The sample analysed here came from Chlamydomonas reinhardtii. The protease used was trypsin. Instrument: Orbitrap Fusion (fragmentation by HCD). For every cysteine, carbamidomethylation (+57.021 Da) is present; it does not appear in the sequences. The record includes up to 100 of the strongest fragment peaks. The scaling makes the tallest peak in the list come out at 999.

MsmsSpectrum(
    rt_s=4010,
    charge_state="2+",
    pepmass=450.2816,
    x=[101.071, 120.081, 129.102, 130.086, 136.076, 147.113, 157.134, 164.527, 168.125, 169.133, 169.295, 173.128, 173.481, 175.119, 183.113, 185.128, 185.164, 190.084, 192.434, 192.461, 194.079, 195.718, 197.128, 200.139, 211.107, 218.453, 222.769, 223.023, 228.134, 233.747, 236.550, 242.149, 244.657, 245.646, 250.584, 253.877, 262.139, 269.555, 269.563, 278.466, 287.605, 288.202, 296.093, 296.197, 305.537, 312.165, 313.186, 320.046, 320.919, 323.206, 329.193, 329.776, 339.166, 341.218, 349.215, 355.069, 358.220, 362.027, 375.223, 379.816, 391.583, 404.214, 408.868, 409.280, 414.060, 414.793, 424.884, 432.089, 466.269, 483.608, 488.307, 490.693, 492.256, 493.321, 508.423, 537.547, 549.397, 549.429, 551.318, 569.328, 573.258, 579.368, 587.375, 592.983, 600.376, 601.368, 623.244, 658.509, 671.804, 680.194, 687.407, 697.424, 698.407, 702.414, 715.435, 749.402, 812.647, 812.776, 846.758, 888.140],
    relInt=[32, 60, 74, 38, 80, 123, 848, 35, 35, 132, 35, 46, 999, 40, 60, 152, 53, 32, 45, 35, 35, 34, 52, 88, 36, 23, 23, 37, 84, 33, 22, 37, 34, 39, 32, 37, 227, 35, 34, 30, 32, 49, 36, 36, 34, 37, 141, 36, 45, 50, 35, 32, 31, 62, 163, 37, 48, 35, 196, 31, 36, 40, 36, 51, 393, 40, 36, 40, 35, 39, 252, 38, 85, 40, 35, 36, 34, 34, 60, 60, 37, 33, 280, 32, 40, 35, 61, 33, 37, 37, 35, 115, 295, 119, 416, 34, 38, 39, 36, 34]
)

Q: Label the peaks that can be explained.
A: 101.071 immonium Q | 129.102 y1-H2O | 130.086 y1-NH3 | 147.113 y1 | 157.134 a2 | 185.128 b2 | 200.139 internal-QV-CO | 228.134 internal-QV | 242.149 internal-IQ | 244.657 y4^2+ | 262.139 y2 | 313.186 b3 | 341.218 internal-IQV | 349.215 y6-H2O^2+ | 358.220 y6^2+ | 375.223 y3 | 488.307 y4 | 587.375 y5 | 697.424 y6-H2O | 698.407 y6-NH3 | 715.435 y6

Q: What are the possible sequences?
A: AIQVLLDK (prob. 98%)

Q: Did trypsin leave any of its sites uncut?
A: Missed cleavages: none.

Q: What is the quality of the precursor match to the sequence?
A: Calculation gives m/z 450.2817, hence an error of -0.1 ppm.

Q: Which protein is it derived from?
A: Uridine kinase (CHLRE_16g681850v5, A0A2K3CV13), residues 389 to 396; the same sequence is also encoded elsewhere (other genes: 1).